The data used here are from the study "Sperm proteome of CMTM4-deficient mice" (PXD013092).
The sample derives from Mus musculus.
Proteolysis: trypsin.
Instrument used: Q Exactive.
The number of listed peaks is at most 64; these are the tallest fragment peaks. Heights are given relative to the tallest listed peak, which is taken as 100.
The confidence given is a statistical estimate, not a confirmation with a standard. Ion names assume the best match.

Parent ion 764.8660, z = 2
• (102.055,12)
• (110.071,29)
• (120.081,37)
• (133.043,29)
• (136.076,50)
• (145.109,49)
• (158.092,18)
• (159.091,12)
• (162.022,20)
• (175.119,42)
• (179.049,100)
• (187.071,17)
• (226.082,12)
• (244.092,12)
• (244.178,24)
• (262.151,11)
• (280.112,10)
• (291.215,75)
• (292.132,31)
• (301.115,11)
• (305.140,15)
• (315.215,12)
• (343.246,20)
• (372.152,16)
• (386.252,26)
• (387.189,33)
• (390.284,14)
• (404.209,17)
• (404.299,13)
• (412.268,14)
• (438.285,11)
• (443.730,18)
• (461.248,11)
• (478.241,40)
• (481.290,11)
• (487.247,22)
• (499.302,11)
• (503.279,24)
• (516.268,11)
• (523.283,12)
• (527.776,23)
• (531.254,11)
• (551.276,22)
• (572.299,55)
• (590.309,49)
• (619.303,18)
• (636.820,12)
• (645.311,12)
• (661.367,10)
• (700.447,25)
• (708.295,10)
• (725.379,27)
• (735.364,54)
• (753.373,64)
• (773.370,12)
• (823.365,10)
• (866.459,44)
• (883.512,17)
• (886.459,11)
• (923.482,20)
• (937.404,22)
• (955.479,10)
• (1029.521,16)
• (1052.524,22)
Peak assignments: y1 = 179.049, y2 = 292.132, b1 = 244.178, b2 = 343.246, b3 = 503.279, b4 = 590.309, b5 = 753.373, b6 = 866.459, b7 = 923.482, b8 = 1052.524, b4-H2O = 572.299, b5-H2O = 735.364, a5 = 725.379, internal GEN = 301.115, internal GENA = 372.152, imm. E = 102.055, imm. C(cam) = 133.043, imm. Y = 136.076, intact tag = 145.109
Best match: (itraq4)-VVC(cam)SYLGENALC(cam) (99%)
Mods: an iTRAQ 4-plex tag on the N-terminus, carbamidomethylation on C3 and carbamidomethylation on C12 | Formula: C62[13C]3H105N16[15N]O21S2 | Error: -0.6 ppm | Matched intensity: 46% | Bond coverage: 10 of 11 | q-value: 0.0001 | Neutral mass: 1527.717 Da | Specificity: one end was not made by the enzyme